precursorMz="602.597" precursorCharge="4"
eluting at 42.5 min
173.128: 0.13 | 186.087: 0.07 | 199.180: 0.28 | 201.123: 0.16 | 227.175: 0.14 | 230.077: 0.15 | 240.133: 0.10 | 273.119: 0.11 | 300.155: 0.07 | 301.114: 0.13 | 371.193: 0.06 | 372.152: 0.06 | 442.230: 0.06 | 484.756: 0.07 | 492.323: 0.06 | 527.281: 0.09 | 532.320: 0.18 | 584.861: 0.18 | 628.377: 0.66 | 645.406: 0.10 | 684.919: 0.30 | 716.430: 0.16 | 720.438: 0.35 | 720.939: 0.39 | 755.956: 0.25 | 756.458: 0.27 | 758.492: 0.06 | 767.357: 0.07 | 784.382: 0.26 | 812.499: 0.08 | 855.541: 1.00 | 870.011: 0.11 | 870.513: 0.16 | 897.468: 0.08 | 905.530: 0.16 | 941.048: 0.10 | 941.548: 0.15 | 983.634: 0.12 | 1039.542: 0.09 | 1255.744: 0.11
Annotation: y4 532.320; y5 645.406; y6 758.492; y7 855.541; y8 983.634; y8++ 492.323; y10++ 584.861; y11 1255.744; y11++ 628.377; y12++ 684.919; y13++ 720.438; y14++ 755.956; y15++ 812.499; y16++ 870.011; y17++ 905.530; y18++ 941.048; b2 227.175; b5 527.281; b8 784.382; b9 897.468; b11 1039.542; b8-NH3 767.357; a2 199.180; internal IS-CO 173.128; internal NA 186.087; internal IS 201.123; internal DN 230.077; internal SGQ 273.119; internal ADL 300.155; internal DNA 301.114; internal AADL 371.193; internal DNAA 372.152; y13++ M+1 720.939; y14++ M+1 756.458; y16++ M+1 870.513; y18++ M+1 941.548
Best hit: LLDNAAADLAAISGQKPLITK[Carbamidomethyl]AR (0.70)
Neutral mass: 2406.359 Da

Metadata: Recorded for this sample: method: data-dependent acquisition. Peptides were generated by digestion with trypsin. MS/MS fragmentation: HCD.